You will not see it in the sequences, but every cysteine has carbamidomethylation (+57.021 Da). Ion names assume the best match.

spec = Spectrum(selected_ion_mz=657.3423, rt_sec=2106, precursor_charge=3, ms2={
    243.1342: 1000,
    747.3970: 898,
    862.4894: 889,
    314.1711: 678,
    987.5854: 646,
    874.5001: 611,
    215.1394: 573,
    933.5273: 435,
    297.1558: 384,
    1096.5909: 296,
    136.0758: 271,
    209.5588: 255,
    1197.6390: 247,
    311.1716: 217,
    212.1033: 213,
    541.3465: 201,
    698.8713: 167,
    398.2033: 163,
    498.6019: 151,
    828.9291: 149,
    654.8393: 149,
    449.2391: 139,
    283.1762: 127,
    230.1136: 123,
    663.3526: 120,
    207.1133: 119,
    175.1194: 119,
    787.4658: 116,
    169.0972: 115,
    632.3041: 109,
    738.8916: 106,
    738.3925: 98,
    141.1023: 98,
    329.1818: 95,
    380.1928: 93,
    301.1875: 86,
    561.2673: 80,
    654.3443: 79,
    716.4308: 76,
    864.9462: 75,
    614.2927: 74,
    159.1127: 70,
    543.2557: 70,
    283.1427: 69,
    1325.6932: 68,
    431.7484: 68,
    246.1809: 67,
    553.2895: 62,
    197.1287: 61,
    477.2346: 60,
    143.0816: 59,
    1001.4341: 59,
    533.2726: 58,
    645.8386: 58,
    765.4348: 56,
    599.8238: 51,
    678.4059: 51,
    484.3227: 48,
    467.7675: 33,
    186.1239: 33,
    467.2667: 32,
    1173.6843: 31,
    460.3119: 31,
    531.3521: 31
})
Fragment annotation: imm Y 136.0758 | internal PA-CO 141.1023 | internal PA 169.0972 | y1 175.1194 | internal QT-H2O 212.1033 | a2 215.1394 | internal QT 230.1136 | b2 243.1342 | internal PAQ 297.1558 | b3 314.1711 | internal PAQT 398.2033 | y8++ 431.7484 | a4 449.2391 | y9++ 467.2667 | y9++ isotope 467.7675 | b4 477.2346 | y4 484.3227 | y5 541.3465 | internal PAQTY 561.2673 | internal PAQTYA 632.3041 | y12-H2O++ 654.3443 | y12-NH3++ 654.8393 | y12++ 663.3526 | y6 678.4059 | y13++ 698.8713 | y14-H2O++ 738.3925 | y14-H2O++ isotope 738.8916 | y14++ 747.3970 | y7 765.4348 | y15++ 828.9291 | y8 862.4894 | y9 933.5273 | y10 1096.5909 | y11 1197.6390 | y12 1325.6932
Putative IDs:
  LEAYPAQTYAPSHGPLVR (prob. 0.99)
Bond coverage: 14 of 17
Protein: Putative diflavin flavoprotein A 3 (dfa3, P74373)

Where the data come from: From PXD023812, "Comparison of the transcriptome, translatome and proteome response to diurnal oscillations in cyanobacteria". This sample is of Synechocystis sp. PCC 6803 substr. GT-I origin. Sample conditions: strain: PCC 6803 substrain GT-I; material: cells; medium: BG-11; setting: turbidostat photobioreactor, artificial day-night light regime, 7% CO2. Enzyme: trypsin. Fragmentation was carried out by HCD, with Q Exactive HF as the instrument.